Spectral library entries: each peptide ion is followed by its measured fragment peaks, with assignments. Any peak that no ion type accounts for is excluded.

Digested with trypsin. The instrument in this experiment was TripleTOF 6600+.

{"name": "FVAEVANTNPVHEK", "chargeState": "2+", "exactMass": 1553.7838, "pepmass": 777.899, "mz_array": [201.087, 219.148, 247.146, 258.140, 276.153, 300.152, 318.184, 413.210, 447.223, 505.261, 546.295, 609.339, 617.336, 654.828, 723.370, 824.429, 920.444, 938.468, 992.478, 1009.510, 1091.537, 1108.569, 1142.574, 1237.629, 1279.639, 1308.653, 1554.786], "intensity_array": [7.3, 23.8, 20.6, 4.9, 3.6, 9.7, 4.9, 11.0, 27.9, 4.9, 16.1, 23.0, 9.8, 20.7, 7.3, 8.6, 3.2, 31.5, 8.6, 72.5, 3.6, 37.7, 9.7, 7.3, 6.1, 31.2, 100.0], "assignment": ["AE internal", "a2", "b2", "y2-H2O", "y2", "VAE internal", "b3", "y3", "b4", "y9^2", "b5", "y5", "b6", "y12^2", "y6", "y7", "y8-H2O", "y8", "y9-NH3", "y9", "y10-NH3", "y10", "b11", "y11", "b12", "y12", "p"]}
Posterior probability: 99%

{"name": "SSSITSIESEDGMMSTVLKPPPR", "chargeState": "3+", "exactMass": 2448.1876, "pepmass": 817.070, "mz_array": [175.073, 175.123, 244.090, 466.284, 476.245, 545.258, 594.375, 707.469, 779.400, 822.920, 887.426, 987.478, 1125.645, 1886.940, 2075.020], "intensity_array": [22.1, 22.1, 44.2, 66.3, 33.1, 33.1, 33.1, 55.2, 33.1, 44.2, 100.0, 66.3, 29.9, 33.1, 88.9], "assignment": ["b2", "y1", "b3-H2O", "y4", "b5", "b6-H2O", "y5", "y6", "y14^2", "y15^2", "y16^2", "y18^2", "y10", "y17", "y19"]}
Posterior probability: 99%

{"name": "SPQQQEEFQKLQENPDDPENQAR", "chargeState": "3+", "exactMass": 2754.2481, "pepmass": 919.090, "mz_array": [441.204, 521.229, 714.345, 800.869, 827.339, 829.368, 944.408, 1041.445, 1093.992, 1155.509, 1212.581, 1230.561, 1266.528, 1284.521, 1412.597, 2668.232], "intensity_array": [16.7, 25.0, 100.0, 16.7, 33.3, 16.7, 25.0, 56.3, 16.7, 25.0, 16.7, 8.3, 8.3, 16.7, 50.0, 16.7], "assignment": ["b4", "y9^2", "y6", "b13^2", "b7", "y7", "y8", "y9", "y18^2", "y10", "b10-H2O", "b10", "y11-H2O", "y11", "y12", "y22"]}
Posterior probability: 99%

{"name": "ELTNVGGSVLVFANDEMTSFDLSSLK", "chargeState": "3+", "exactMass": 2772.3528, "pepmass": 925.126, "mz_array": [120.081, 147.113, 215.142, 344.179, 347.231, 434.258, 539.283, 557.297, 662.374, 758.382, 809.439, 839.420, 840.413, 857.439, 896.477, 952.504, 953.484, 970.515, 997.514, 1051.574, 1069.602, 1128.571, 1257.613, 1372.646, 1469.663, 1486.685], "intensity_array": [39.0, 21.6, 21.4, 10.7, 28.7, 39.6, 36.3, 21.6, 17.8, 14.2, 25.1, 14.2, 18.0, 32.0, 28.9, 17.8, 14.5, 37.9, 61.2, 32.5, 14.2, 100.0, 28.7, 21.6, 14.2, 29.0], "assignment": ["immonium F", "y1", "a2", "b3", "y3", "y4", "b5-H2O", "b5", "y6", "b8", "y7", "b9-H2O", "b9-NH3", "b9", "y8", "b10-H2O", "b10-NH3", "b10", "y9", "b11-H2O", "b11", "y10", "y11", "y12", "y13-NH3", "y13"]}
Posterior probability: 99%